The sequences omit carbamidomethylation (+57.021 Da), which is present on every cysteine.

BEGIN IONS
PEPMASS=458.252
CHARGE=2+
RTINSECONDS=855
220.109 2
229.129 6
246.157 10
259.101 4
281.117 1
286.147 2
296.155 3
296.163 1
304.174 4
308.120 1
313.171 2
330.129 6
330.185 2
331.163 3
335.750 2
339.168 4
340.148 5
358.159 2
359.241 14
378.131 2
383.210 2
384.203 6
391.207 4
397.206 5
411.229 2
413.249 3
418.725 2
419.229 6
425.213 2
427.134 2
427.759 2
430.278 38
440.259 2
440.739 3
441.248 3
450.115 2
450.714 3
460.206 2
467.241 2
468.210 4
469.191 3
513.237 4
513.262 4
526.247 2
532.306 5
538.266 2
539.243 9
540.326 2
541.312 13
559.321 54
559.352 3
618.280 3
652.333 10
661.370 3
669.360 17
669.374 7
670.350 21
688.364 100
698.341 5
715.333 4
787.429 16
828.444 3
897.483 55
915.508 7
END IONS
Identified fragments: 246.157 is y2 +AR; 359.241 is y3 +L; 430.278 is y4 +A; 559.321 is y5 +E; 688.364 is y6 +E; 787.429 is y7 +V; 229.129 is y2-NH3; 413.249 is y4-NH3; 541.312 is y5-H2O; 339.168 is b3-H2O; 340.148 is b3-NH3; 468.210 is b4-H2O; 469.191 is b4-NH3; 539.243 is b5-H2O; 652.333 is b6-H2O; 330.129 is internal EEA; 358.159 is internal VEE
Rank 1: QVEEALAR (very strong)
Calculated monoisotopic mass: 914.4821 Da
Matched intensity: 57%
Cleavages seen: 6 of 7
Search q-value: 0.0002
Protein match: Outer membrane protein assembly factor BamD (comL, Q57C87)
Location: 215-222
Organism: Brucella abortus

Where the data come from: Organism: Brucella abortus. The sample: material: cell lysate; extract: Strep-tag affinity pull-down of MpcA (MagStrep XT beads). Digest: trypsin. Data acquired on timsTOF Pro.